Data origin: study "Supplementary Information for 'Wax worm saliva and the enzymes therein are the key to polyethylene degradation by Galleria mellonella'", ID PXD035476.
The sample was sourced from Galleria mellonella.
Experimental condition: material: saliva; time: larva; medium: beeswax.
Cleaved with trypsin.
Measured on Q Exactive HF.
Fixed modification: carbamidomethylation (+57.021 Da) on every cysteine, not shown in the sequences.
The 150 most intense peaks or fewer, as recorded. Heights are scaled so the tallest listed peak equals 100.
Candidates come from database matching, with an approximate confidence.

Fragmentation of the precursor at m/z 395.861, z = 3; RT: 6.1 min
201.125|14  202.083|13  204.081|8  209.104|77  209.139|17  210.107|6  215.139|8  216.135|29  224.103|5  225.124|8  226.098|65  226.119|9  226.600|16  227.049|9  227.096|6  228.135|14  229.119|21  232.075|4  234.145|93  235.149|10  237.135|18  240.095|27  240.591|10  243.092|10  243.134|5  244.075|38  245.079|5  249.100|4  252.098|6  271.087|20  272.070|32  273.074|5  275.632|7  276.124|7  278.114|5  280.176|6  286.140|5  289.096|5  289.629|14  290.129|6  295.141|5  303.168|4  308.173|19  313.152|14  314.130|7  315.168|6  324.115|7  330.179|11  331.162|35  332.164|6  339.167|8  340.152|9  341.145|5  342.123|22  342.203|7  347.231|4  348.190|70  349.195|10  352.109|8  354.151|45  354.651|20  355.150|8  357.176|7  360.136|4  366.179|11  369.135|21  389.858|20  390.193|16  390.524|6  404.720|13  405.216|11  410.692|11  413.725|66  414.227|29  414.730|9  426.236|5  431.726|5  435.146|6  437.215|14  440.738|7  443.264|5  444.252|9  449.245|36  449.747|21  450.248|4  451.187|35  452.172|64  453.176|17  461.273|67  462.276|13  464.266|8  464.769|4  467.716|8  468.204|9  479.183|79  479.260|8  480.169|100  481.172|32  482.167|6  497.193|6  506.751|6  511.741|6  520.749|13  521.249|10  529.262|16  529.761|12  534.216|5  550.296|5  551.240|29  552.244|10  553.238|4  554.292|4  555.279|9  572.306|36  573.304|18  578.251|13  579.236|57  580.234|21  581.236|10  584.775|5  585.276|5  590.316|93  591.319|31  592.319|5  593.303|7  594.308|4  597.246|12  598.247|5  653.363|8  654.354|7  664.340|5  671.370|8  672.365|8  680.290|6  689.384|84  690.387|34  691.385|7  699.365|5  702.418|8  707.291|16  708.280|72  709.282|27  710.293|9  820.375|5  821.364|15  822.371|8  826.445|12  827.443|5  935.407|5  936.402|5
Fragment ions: 234.145 is y2 +SK | 348.190 is y3 +N | 461.273 is y4 +L | 590.316 is y5 +E | 689.384 is y6 +V | 826.445 is y7 +H | 413.725 is y7(2+) | 449.245 is y8(2+) +A | 529.262 is y9(2+) +C | 289.096 is b2 +QC | 360.136 is b3 +A | 497.193 is b4 +H | 249.100 is b4(2+) | 216.135 is y2-H2O | 330.179 is y3-H2O | 331.162 is y3-NH3 | 443.264 is y4-H2O | 572.306 is y5-H2O | 671.370 is y6-H2O | 404.720 is y7-H2O(2+) | 405.216 is y7-NH3(2+) | 520.749 is y9-NH3(2+) | 271.087 is b2-H2O | 272.070 is b2-NH3 | 342.123 is b3-H2O | 479.183 is b4-H2O | 480.169 is b4-NH3 | 240.095 is b4-H2O(2+) | 578.251 is b5-H2O | 579.236 is b5-NH3 | 289.629 is b5-H2O(2+) | 707.291 is b6-H2O | 708.280 is b6-NH3 | 354.151 is b6-H2O(2+) | 820.375 is b7-H2O | 821.364 is b7-NH3 | 410.692 is b7-H2O(2+) | 935.407 is b8-NH3 | 467.716 is b8-H2O(2+) | 468.204 is b8-NH3(2+) | 389.858 is precursor-H2O(3+) | 201.125 is VE-CO internal | 202.083 is NS internal | 204.081 is CA-CO internal | 209.104 is AH internal | 209.139 is HV-CO internal | 215.139 is EL-CO internal | 225.124 is EL-H2O internal | 228.135 is LN internal | 229.119 is VE internal | 232.075 is CA internal | 237.135 is HV internal | 243.134 is EL internal | 308.173 is AHV internal | 315.168 is LNS internal | 339.167 is ELN-H2O internal | 342.203 is VEL internal | 357.176 is ELN internal | 366.179 is HVE internal | 369.135 is CAH internal | 437.215 is AHVE internal | 479.260 is HVEL internal | 210.107 is AH internal 13C | 235.149 is y2 13C | 273.074 is b2-NH3 13C | 290.129 is b5-H2O(2+) 13C | 332.164 is y3-NH3 13C | 349.195 is y3 13C | 354.651 is b6-H2O(2+) 13C | 355.150 is b6-H2O(2+) 13C2 | 390.193 is precursor-H2O(3+) 13C | 390.524 is precursor-H2O(3+) 13C2 | 414.227 is y7(2+) 13C | 414.730 is y7(2+) 13C2 | 449.747 is y8(2+) 13C | 450.248 is y8(2+) 13C2 | 462.276 is y4 13C | 481.172 is b4-NH3 13C | 521.249 is y9-NH3(2+) 13C | 529.761 is y9(2+) 13C | 580.234 is b5-NH3 13C | 581.236 is b5-NH3 13C2 | 591.319 is y5 13C | 592.319 is y5 13C2 | 690.387 is y6 13C | 691.385 is y6 13C2 | 709.282 is b6-NH3 13C | 822.371 is b7-NH3 13C | 827.443 is y7 13C
Hits:
1) QCAHVELNSK [0.99]
Mods: only the fixed ones
Calculated mass: 1184.5608 Da
Neutral mass: 1184.561 Da
Order not shown by the fragments: S9-K10